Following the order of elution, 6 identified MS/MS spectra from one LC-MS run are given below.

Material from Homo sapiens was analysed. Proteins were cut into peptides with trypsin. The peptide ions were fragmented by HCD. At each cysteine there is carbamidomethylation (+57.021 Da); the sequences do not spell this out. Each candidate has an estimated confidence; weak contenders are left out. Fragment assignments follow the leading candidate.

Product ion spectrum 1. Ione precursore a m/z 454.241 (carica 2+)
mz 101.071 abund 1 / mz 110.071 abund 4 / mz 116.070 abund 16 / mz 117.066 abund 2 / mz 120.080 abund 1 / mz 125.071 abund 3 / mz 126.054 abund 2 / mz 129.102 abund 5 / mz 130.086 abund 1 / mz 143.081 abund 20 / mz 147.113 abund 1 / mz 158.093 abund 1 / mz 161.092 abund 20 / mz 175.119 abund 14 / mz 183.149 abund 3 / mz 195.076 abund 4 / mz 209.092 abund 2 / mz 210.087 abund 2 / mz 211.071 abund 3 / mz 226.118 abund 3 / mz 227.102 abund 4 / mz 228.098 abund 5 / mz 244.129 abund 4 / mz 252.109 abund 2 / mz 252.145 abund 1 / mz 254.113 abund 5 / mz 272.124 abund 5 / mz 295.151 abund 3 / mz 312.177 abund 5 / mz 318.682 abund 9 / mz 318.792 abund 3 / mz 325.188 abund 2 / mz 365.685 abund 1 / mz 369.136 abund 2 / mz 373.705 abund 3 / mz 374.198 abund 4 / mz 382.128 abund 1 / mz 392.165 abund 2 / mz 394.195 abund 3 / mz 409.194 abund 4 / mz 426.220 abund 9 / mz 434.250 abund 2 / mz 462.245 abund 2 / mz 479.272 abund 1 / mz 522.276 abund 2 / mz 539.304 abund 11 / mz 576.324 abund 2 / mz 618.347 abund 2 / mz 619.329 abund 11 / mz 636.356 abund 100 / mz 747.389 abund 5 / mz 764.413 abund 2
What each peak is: {"175.119": "y1 +R", "312.177": "y2 +H", "426.220": "y3 +N", "539.304": "y4 +L", "636.356": "y5 +P", "318.682": "y5^2+", "764.413": "y6 +Q", "272.124": "b2 +(ac)-TQ", "158.093": "y1-17", "295.151": "y2-17", "409.194": "y3-17", "522.276": "y4-17", "619.329": "y5-17", "747.389": "y6-17", "374.198": "y6-17^2+", "254.113": "b2-18", "116.070": "a1", "244.129": "a2", "226.118": "int QP", "252.109": "int NH", "325.188": "int PLN", "462.245": "int PLNH", "101.071": "immonium Q", "110.071": "immonium H"}
Assignment: (ac)-TQPLNHR - near certain
Cleavages seen: 6 of 6 | Neutral mass: 906.467 Da | Residues whose order the peaks leave open: none

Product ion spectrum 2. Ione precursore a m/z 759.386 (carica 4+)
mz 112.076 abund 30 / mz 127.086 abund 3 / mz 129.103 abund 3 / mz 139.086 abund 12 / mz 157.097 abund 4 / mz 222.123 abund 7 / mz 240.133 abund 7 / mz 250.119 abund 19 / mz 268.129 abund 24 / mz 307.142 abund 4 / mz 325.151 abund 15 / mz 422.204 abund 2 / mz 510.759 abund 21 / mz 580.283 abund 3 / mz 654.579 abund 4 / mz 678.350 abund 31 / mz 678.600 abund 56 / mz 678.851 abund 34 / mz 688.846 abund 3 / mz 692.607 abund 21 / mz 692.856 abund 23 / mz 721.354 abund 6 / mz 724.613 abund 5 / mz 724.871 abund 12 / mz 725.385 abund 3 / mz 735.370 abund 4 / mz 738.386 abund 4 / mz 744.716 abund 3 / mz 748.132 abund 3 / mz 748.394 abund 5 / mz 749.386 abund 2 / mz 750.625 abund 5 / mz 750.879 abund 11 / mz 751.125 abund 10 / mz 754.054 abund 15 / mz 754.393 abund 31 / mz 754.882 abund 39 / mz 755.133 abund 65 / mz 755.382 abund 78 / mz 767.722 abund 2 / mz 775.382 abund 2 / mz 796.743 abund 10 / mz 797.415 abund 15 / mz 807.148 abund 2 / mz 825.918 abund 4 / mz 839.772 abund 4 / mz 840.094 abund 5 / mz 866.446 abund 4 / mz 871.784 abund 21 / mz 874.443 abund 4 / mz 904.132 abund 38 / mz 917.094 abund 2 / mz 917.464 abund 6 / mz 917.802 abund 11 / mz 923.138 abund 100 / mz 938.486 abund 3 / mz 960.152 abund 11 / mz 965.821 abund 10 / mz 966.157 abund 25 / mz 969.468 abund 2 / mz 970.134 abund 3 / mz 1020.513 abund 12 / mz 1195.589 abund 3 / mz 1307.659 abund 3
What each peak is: {"738.386": "y7", "1020.513": "y10 +PQG", "510.759": "y10^2+", "797.415": "y16^2+", "825.918": "y17^2+ +G", "938.486": "y19^2+ +PQ", "754.054": "y23^3+", "796.743": "y24^3+ +Q", "871.784": "y26^3+ +PQ", "904.132": "y27^3+ +P", "678.350": "y27^4+", "923.138": "y28^3+ +G", "692.607": "y28^4+", "965.821": "y29^3+ +Q", "268.129": "b2 +(ac)-PQ", "325.151": "b3 +G", "422.204": "b4 +P", "775.382": "b7 +PQQ", "580.283": "b11^2+", "721.354": "b14^2+ +PQG", "129.103": "y1-18", "250.119": "b2-18", "307.142": "b3-18", "112.076": "a1", "240.133": "a2", "754.882": "prec-18^4+", "755.133": "prec-17^4+", "678.600": "y27^4+ M+1", "678.851": "y27^4+ M+2", "692.856": "y28^4+ M+1", "754.393": "y23^3+ M+1", "755.382": "prec-17^4+ M+1", "966.157": "y29^3+ M+1"}
Assignment: (ac)-PQGPPQQGGNRPQGPPPPGKPQGPPPQGDK - very likely
Cleavages seen: 11 of 29 | Neutral mass: 3033.515 Da | Residues whose order the peaks leave open: P5-Q6, G8-R11, P12-Q13, P15-K20, P21-G23, P24-K30

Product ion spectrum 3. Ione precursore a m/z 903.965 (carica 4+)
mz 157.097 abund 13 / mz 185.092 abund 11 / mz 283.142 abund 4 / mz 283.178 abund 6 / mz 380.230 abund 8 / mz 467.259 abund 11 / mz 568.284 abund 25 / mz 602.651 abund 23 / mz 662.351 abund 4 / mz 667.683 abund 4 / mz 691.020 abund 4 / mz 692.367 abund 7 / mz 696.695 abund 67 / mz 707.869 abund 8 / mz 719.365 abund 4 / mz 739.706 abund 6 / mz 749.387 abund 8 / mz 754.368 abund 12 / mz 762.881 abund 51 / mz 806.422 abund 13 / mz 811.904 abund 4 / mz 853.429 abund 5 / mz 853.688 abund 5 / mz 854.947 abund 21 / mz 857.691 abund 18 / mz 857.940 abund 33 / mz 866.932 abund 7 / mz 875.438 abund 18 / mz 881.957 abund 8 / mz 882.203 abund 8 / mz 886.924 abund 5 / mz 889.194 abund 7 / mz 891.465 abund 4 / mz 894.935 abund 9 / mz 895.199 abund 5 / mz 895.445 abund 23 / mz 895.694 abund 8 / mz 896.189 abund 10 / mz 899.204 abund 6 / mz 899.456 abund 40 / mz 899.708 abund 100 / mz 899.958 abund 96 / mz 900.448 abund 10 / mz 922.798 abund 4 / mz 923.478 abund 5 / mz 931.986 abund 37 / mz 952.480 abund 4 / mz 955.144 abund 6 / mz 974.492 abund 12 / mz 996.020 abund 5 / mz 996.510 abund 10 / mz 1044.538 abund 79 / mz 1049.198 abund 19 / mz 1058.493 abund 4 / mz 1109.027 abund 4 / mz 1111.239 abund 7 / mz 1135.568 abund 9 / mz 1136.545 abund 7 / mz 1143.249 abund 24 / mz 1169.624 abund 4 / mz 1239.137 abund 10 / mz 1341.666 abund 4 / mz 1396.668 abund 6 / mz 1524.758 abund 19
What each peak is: {"853.429": "y8", "1135.568": "y11 +PQG", "568.284": "y11^2+", "806.422": "y16^2+", "854.947": "y17^2+ +P", "602.651": "y18^3+ +P", "931.986": "y19^2+ +G", "996.020": "y20^2+ +Q", "1044.538": "y21^2+ +P", "696.695": "y21^3+", "922.798": "y28^3+", "955.144": "y29^3+ +P", "1049.198": "y32^3+ +PQG", "1143.249": "y35^3+ +PGK", "857.691": "y35^4+", "881.957": "y36^4+ +P", "185.092": "b2 +SP", "467.259": "b5 +PGK", "692.367": "b7 +PQ", "749.387": "b8 +G", "1524.758": "b16", "762.881": "b16^2+", "875.438": "b18^2+ +PQ", "952.480": "b20^2+ +GP", "1239.137": "b26^2+", "923.478": "y19-17^2+", "754.368": "b16-17^2+", "866.932": "b18-17^2+", "894.935": "b19-18^2+", "895.445": "b19-17^2+", "157.097": "a2", "899.204": "prec-18^4+", "899.456": "prec-17^4+", "283.142": "int PQG", "283.178": "int PGK", "380.230": "int PPGK", "857.940": "y35^4+ M+1", "882.203": "y36^4+ M+1", "899.708": "prec-17^4+ M+1", "899.958": "prec-17^4+ M+2"}
Assignment: SPPGKPQGPPPQGGNQPQGPPPPPGKPQGPPQQGGNR at M+1 - very likely
Cleavages seen: 14 of 36 | Neutral mass: 3611.831 Da (M+1 peak) | Residues whose order the peaks leave open: P3-K5, P6-Q7, P10-Q16, P22-K26, P27-G29, P30-R37

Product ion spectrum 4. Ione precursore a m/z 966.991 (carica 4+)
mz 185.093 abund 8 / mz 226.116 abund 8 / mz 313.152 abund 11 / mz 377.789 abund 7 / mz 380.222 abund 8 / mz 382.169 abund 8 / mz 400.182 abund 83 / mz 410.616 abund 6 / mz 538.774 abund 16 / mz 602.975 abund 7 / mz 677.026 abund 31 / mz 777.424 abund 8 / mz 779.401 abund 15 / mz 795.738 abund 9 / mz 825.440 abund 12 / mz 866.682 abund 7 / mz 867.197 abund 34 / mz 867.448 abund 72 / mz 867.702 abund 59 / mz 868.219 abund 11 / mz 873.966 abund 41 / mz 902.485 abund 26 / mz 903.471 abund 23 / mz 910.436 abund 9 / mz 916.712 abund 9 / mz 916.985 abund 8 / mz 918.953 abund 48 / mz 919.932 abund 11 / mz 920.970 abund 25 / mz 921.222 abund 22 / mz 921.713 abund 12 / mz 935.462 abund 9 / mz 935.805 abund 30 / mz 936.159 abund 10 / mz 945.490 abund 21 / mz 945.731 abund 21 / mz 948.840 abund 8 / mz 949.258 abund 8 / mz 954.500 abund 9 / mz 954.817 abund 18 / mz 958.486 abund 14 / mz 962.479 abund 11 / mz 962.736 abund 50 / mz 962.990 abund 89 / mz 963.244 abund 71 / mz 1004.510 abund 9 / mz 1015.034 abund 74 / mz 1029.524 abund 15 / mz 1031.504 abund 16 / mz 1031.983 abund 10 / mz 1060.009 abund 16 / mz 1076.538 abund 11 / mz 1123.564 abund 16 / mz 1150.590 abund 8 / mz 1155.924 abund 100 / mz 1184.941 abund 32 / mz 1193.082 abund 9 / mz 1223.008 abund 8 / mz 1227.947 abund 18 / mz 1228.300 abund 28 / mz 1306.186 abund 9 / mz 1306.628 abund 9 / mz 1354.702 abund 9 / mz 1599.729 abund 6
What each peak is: {"1076.538": "y11", "538.774": "y11^2+", "825.440": "y17^2+", "873.966": "y18^2+ +P", "902.485": "y19^2+ +G", "1015.034": "y21^2+ +PQ", "677.026": "y21^3+", "795.738": "y25^3+", "935.462": "y29^3+", "954.500": "y30^3+ +G", "1029.524": "y32^3+ +PQ", "1123.564": "y35^3+ +PGK", "1155.924": "y36^3+ +P", "1184.941": "y37^3+ +S", "920.970": "y38^4+ +Q", "185.093": "b2 +SP", "313.152": "b3 +Q", "400.182": "b4 +S", "779.401": "b8", "1004.510": "b10 +PQ", "918.953": "b19^2+", "1031.504": "b21^2+ +PQ", "1060.009": "b22^2+ +G", "382.169": "b4-18", "910.436": "b19-17^2+", "958.486": "b20-18^2+", "962.479": "prec-18^4+", "962.736": "prec-17^4+", "921.222": "y38^4+ M+1", "962.990": "prec-17^4+ M+1", "963.244": "prec-17^4+ M+2"}
Assignment: SPQSPPGKPQGPPPQGGNQPQGPPPPPGKPQGPPPQGGNK - very likely
Cleavages seen: 13 of 39 | Neutral mass: 3863.935 Da | Residues whose order the peaks leave open: S1-P2, P6-K8, P9-Q10, P12-Q15, G16-Q19, P20-Q21, P24-K29, P30-K40

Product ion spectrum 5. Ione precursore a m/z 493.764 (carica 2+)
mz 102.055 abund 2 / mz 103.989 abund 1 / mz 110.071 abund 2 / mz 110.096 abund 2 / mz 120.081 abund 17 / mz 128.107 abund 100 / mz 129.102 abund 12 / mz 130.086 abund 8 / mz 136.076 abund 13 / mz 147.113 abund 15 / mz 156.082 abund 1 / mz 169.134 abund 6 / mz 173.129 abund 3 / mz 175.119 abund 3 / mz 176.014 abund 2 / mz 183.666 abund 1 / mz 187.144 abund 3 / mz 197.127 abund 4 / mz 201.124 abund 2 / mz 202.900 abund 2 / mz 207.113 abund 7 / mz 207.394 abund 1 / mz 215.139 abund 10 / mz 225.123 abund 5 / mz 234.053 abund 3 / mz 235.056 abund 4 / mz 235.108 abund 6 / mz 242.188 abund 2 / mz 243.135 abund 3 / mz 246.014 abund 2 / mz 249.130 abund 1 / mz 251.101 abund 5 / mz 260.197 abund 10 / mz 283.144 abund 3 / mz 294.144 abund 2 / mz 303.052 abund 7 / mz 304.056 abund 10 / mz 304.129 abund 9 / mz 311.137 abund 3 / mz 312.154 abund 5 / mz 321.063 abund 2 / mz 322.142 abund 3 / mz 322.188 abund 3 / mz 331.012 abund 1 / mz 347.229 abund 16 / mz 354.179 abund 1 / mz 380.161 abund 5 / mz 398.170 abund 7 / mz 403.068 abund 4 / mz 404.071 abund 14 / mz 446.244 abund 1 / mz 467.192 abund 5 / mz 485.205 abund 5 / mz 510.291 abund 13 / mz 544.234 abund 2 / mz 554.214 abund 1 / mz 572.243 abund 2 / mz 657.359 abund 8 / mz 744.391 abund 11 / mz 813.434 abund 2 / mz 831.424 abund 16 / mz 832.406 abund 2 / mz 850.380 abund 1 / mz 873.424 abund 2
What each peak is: {"147.113": "y1 +K", "260.197": "y2 +L", "347.229": "y3 +S", "510.291": "y4 +Y", "657.359": "y5 +F", "744.391": "y6 +S", "831.424": "y7 +S", "243.135": "b2 +(ac)-LS", "129.102": "y1-18", "130.086": "y1-17", "242.188": "y2-18", "225.123": "b2-18", "312.154": "b3-18", "128.107": "a1", "215.139": "a2", "173.129": "int SL-28", "201.124": "int SL", "207.113": "int SF-28", "235.108": "int SF", "251.101": "int YS", "283.144": "int FY-28", "304.129": "int SSF-18", "311.137": "int FY", "322.142": "int SSF", "380.161": "int SFY-18", "398.170": "int SFY", "485.205": "int SSFY", "120.081": "immonium F", "136.076": "immonium Y"}
Assignment: (ac)-LSSFYSLK - near certain
Cleavages seen: 7 of 7 | Neutral mass: 985.513 Da | Residues whose order the peaks leave open: none

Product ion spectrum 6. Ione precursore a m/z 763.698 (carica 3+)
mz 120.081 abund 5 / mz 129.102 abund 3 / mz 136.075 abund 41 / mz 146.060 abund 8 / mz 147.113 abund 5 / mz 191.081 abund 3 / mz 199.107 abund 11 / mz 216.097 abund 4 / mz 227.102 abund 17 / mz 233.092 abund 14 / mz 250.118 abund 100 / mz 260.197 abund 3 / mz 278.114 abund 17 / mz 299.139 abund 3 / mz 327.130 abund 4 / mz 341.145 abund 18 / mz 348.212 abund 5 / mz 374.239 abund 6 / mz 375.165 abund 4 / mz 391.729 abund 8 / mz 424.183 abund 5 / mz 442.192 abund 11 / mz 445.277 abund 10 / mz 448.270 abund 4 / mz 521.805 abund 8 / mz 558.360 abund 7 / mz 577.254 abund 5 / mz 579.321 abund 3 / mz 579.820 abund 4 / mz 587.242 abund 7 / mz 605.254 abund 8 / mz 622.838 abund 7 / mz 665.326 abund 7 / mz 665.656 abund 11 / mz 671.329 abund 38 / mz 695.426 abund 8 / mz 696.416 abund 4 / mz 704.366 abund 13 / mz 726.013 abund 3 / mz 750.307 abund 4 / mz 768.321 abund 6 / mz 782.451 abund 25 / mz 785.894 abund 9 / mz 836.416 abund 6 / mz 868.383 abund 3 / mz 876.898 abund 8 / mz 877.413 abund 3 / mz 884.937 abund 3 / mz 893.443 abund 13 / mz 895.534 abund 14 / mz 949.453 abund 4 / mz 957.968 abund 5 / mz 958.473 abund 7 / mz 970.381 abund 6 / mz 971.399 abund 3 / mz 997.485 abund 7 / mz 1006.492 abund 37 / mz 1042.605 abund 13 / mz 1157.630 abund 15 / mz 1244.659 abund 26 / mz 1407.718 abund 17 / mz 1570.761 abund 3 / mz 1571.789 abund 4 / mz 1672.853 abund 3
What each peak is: {"147.113": "y1 +K", "260.197": "y2 +I", "374.239": "y3 +N", "445.277": "y4 +A", "558.360": "y5 +L", "695.426": "y6 +H", "348.212": "y6^2+", "782.451": "y7 +S", "391.729": "y7^2+", "895.534": "y8 +I", "448.270": "y8^2+", "1042.605": "y9 +F", "521.805": "y9^2+", "1157.630": "y10 +N(deam)", "579.321": "y10^2+", "1244.659": "y11 +S", "622.838": "y11^2+", "1407.718": "y12 +Y", "704.366": "y12^2+", "785.894": "y13^2+ +Y", "836.416": "y14^2+ +T", "893.443": "y15^2+ +N", "957.968": "y16^2+ +E", "1006.492": "y17^2+ +P", "671.329": "y17^3+", "278.114": "b2 +NY", "375.165": "b3 +P", "129.102": "y1-18", "884.937": "y15-17^2+", "949.453": "y16-17^2+", "997.485": "y17-18^2+", "250.118": "a2", "199.107": "int PE-28", "216.097": "int NT", "227.102": "int PE", "299.139": "int YY-28", "327.130": "int YY", "341.145": "int PEN", "442.192": "int PENT", "605.254": "int PENTY", "768.321": "int PENTYY", "120.081": "immonium F", "136.075": "immonium Y", "579.820": "y10^2+ M+1", "958.473": "y16^2+ M+1"}
Assignment: NYPENTYYSN(deam)FISHLANIK - near certain
Cleavages seen: 17 of 18 | Neutral mass: 2288.072 Da | Residues whose order the peaks leave open: N1-Y2